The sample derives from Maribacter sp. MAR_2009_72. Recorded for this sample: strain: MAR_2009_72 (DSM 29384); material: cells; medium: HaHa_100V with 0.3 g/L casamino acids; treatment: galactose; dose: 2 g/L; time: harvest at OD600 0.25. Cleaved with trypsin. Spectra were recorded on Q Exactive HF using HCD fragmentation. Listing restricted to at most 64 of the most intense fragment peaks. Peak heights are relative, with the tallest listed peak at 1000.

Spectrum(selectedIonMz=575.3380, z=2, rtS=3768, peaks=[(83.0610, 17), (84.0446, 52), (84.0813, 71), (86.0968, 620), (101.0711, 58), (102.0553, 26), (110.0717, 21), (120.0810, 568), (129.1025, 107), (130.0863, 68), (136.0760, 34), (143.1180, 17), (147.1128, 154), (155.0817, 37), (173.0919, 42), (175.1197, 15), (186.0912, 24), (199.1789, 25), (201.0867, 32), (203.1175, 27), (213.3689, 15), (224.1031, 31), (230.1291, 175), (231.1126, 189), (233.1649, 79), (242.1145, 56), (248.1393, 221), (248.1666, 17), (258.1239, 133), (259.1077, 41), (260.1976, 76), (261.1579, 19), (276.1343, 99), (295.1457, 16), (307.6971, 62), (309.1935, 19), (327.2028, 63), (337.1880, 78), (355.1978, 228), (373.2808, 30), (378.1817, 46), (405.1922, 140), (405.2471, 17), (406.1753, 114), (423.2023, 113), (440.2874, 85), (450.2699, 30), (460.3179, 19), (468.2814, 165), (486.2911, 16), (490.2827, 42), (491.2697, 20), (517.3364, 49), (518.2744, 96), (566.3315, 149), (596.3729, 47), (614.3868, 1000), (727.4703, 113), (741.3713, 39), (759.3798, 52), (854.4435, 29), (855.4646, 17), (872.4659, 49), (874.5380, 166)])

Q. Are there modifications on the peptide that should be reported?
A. No modifications to list.

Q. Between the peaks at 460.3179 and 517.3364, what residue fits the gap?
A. Between the peaks lies a gap of 57.0185, matching glycine (G), for which the residue mass is 57.0215.

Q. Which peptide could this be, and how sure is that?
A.
#1 QFFIPGSLIK (confidence 0.99)

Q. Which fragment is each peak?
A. 84.0446 [immonium Q-NH3] | 84.0813 [immonium K-NH3] | 86.0968 [immonium L/I] | 101.0711 [a1] | 120.0810 [immonium F] | 129.1025 [y1-H2O] | 130.0863 [y1-NH3] | 147.1128 [y1] | 155.0817 [PG internal] | 224.1031 [PGS-H2O internal] | 233.1649 [FI-CO internal] | 242.1145 [PGS internal] | 248.1393 [a2] | 258.1239 [b2-H2O] | 259.1077 [b2-NH3] | 260.1976 [y2] | 261.1579 [FI internal] | 276.1343 [b2] | 295.1457 [FF internal] | 307.6971 [y6++] | 355.1978 [IPGS internal] | 373.2808 [y3] | 405.1922 [b3-H2O] | 406.1753 [b3-NH3] | 423.2023 [b3] | 460.3179 [y4] | 468.2814 [PGSLI internal] | 517.3364 [y5] | 518.2744 [b4-H2O] | 566.3315 [precursor-H2O++] | 596.3729 [y6-H2O] | 614.3868 [y6] | 727.4703 [y7] | 759.3798 [b7-H2O] | 872.4659 [b8-H2O] | 874.5380 [y8]

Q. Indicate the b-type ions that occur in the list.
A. b2 and b3.

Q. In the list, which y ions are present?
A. y1, y2, y3, y4, y5, y6, y7 and y8.

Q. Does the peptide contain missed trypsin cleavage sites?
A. None.

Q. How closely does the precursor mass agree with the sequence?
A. From the calculated m/z, 575.3370, an error of +1.8 ppm follows.